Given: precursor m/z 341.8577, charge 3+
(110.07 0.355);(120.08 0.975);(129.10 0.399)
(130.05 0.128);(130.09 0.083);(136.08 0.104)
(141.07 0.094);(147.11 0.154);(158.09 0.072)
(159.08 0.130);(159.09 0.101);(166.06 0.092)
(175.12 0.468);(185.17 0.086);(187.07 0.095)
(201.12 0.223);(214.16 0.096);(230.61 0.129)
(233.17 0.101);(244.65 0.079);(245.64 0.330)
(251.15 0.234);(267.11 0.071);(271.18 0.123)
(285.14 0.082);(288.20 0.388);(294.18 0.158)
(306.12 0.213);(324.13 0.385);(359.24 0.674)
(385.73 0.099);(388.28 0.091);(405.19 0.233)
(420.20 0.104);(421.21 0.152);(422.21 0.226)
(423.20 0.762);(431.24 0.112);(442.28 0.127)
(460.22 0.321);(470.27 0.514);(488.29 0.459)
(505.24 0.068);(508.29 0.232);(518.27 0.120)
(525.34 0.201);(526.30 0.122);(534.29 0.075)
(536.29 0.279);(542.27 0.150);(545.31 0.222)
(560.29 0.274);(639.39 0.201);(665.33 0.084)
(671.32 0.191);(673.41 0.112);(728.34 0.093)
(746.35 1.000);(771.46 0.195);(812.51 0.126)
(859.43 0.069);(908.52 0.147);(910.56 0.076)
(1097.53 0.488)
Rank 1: EH(cam)VIEALR
Certainty: 0.40
Alternative assignments: (cam)-EHVIEALR (confidence 0.35); E(cam)HVIEALR (confidence 0.15)
The peaks do not settle the modification site.
Measured neutral mass: 1022.551 Da
Fragment annotation for the leading candidate:
- 175.12: y(1)+
- 288.20: y(2)+
- 359.24: y(3)+
- 488.29: y(4)+
- 244.65: y(4)++
- 324.13: b(2)+
- 423.20: b(3)+
- 536.29: b(4)+
- 665.33: b(5)+
- 158.09: y(1)-NH3+
- 271.18: y(2)-NH3+
- 470.27: y(4)-H2O+
- 306.12: b(2)-H2O+
- 405.19: b(3)-H2O+
- 518.27: b(4)-H2O+
- 508.29: a(4)+
- 110.07: imm H

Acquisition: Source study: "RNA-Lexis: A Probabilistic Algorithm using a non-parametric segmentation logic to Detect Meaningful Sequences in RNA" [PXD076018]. Sample from Homo sapiens. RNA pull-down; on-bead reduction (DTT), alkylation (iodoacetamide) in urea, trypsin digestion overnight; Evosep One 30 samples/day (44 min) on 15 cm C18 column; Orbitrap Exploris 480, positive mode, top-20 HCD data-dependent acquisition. Digestion protease: trypsin. The experiment used Orbitrap Exploris 480 as its mass spectrometer. Fragment m/z values are singly charged equivalents where a charge could be assigned, and as recorded otherwise.